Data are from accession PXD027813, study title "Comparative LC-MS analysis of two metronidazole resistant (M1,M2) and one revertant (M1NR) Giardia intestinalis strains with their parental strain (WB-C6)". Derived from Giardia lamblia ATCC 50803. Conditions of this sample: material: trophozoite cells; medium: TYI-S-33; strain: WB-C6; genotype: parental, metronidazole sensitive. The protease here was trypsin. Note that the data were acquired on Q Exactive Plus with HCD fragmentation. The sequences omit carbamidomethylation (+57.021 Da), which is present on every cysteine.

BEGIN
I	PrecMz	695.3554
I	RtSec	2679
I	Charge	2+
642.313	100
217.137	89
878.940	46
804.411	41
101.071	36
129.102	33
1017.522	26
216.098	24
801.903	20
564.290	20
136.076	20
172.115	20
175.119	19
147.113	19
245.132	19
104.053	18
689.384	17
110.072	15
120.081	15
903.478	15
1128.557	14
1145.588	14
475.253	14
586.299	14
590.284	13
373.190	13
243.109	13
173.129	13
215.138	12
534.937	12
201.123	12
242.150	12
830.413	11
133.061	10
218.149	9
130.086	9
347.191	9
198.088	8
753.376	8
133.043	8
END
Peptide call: MIQNVDTIQEAK (firm, 99%)
Formula: C58H100N16O21S
Error: -0.5 ppm
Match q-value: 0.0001
From protein: WD40 repeat protein (GL50803_0016264, A8BS78)
Protein positions: 330-341
What each peak is: 101.071 is Q immonium | 104.053 is M immonium | 129.102 is y1-18 | 130.086 is y1-17 | 147.113 is y1 | 201.123 is y2-17 | 215.138 is internal TI | 217.137 is a2 | 218.149 is y2 | 242.150 is internal IQ | 243.109 is internal QN | 245.132 is b2 | 347.191 is y3 | 373.190 is b3 | 475.253 is y4 | 564.290 is y10-18^2+ | 586.299 is b5 | 689.384 is y6 | 804.411 is y7 | 903.478 is y8 | 1017.522 is y9 | 1128.557 is y10-17 | 1145.588 is y10